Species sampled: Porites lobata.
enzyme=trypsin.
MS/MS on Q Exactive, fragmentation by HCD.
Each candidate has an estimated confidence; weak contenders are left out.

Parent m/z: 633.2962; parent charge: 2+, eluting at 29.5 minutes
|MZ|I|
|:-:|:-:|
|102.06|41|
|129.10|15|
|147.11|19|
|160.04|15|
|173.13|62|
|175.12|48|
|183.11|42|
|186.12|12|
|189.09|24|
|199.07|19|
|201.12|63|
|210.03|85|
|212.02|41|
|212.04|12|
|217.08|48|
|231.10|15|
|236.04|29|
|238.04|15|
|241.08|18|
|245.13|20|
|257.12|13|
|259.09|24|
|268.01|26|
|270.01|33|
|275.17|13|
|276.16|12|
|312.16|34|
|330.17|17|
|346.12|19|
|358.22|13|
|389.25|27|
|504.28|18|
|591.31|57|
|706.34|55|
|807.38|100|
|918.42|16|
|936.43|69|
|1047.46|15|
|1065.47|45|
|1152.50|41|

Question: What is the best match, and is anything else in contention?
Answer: LSEETDSDTIR [99%]

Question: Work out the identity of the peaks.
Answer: y(1) at 175.12, y(3) at 389.25, y(4) at 504.28, y(5) at 591.31, y(6) at 706.34, y(7) at 807.38, y(8) at 936.43, y(9) at 1065.47, y(10) at 1152.50, b(2) at 201.12, b(3) at 330.17, y(8)-18 at 918.42, y(9)-18 at 1047.46, b(2)-18 at 183.11, b(3)-18 at 312.16, a(2) at 173.13, int. SE-28 at 189.09, int. SE-18 at 199.07, int. SE at 217.08, int. ET at 231.10, int. EE-18 at 241.08, int. EE at 259.09, int. SEE at 346.12, imm E at 102.06

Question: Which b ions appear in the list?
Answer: b2 and b3.

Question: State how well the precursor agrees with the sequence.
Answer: The mass error is -0.3 ppm, as the calculated m/z is 633.2964.

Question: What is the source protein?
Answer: Tropomyosin (PLOB_00016093, A0ABN8MVF9), residues 151 to 161.

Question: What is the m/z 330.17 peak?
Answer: Assignment for m/z 330.17: b(3), i.e. the first 3 residues (LSE), charge 1+.